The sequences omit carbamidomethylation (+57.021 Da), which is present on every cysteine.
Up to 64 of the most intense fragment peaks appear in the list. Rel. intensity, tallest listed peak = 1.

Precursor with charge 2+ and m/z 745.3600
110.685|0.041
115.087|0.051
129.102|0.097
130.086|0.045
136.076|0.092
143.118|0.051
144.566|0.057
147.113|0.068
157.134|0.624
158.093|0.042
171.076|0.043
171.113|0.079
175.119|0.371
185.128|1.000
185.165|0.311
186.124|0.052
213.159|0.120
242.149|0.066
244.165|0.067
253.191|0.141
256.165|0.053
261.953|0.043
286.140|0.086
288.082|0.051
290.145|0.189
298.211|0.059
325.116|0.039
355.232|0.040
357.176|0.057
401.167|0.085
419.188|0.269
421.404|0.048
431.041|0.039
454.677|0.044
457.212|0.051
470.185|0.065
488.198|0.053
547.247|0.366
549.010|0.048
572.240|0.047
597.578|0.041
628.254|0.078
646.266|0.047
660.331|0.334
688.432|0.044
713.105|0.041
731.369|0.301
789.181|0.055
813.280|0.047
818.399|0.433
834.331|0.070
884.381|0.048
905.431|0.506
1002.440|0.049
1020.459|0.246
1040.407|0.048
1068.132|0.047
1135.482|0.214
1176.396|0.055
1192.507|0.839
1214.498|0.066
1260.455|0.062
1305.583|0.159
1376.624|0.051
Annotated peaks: y1 (175.12), y2 (290.15), y3 (419.19), y4 (547.25), y5 (660.33), y6 (731.37), y7 (818.40), y8 (905.43), y9 (1020.46), y10 (1135.48), y11 (1192.51), y12 (1305.58), y13 (1376.62), b2 (185.13), b3 (298.21), b4 (355.23), y1-17 (158.09), y9-18 (1002.44), a2 (157.13), int(LG-28) (143.12), int(LG) (171.11), int(IQ) (242.15), int(LGD) (286.14), int(GDD) (288.08), int(ALGD) (357.18), int(LGDD) (401.17)
Proposed peptide: IALGDDSSAIQEDR
ID confidence: likely
Neutral mass: 1488.705 Da

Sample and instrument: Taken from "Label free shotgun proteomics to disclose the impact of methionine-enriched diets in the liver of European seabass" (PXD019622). Organism(s): Dicentrarchus labrax. Experimental condition: material: liver; time: 85 days of feeding. Digestion protease: trypsin. Data acquired on Q Exactive.